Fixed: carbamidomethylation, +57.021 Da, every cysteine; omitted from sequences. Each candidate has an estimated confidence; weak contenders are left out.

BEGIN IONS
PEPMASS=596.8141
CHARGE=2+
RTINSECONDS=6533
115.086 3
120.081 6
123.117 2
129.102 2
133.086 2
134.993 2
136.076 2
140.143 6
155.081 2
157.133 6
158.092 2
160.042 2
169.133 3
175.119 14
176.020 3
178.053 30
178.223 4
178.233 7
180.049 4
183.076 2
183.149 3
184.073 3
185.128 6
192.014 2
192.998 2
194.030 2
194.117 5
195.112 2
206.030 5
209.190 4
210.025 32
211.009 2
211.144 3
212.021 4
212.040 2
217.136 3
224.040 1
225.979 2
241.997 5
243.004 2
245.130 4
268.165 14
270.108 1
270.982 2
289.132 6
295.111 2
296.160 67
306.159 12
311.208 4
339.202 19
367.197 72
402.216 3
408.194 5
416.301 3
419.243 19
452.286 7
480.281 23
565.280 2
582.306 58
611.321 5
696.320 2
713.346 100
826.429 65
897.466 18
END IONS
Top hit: [Gln->pyro-Glu]-QALALMYLMR [0.99]
Chemical formula: C54H89N13O13S2
Explained intensity: 77%
Bond coverage: 8 of 9
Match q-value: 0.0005
Order not shown by the fragments: Q1-A2
Annotated peaks:
| m/z | ion |
|---|---|
| 136.076 | Y immonium |
| 155.081 | a2+ |
| 157.133 | internal-AL-CO |
| 158.092 | y1-NH3+ |
| 175.119 | y1+ |
| 183.076 | b2+ |
| 185.128 | internal-AL |
| 217.136 | internal-LM-CO |
| 245.130 | internal-LM |
| 268.165 | a3+ |
| 289.132 | y2-NH3+ |
| 295.111 | internal-MY |
| 296.160 | b3+ |
| 306.159 | y2+ |
| 339.202 | a4+ |
| 367.197 | b4+ |
| 402.216 | y3-NH3+ |
| 408.194 | internal-LMY |
| 419.243 | y3+ |
| 452.286 | a5+ |
| 480.281 | b5+ |
| 565.280 | y4-NH3+ |
| 582.306 | y4+ |
| 611.321 | b6+ |
| 696.320 | y5-NH3+ |
| 713.346 | y5+ |
| 826.429 | y6+ |
| 897.466 | y7+ |

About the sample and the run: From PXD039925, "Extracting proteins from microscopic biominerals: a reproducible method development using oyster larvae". The sample derives from Magallana hongkongensis. Conditions of this sample: material: larval shell; time: larva. The protein sample was treated with trypsin for digestion. Instrument used: Orbitrap Fusion Lumos. Fragmentation used: HCD.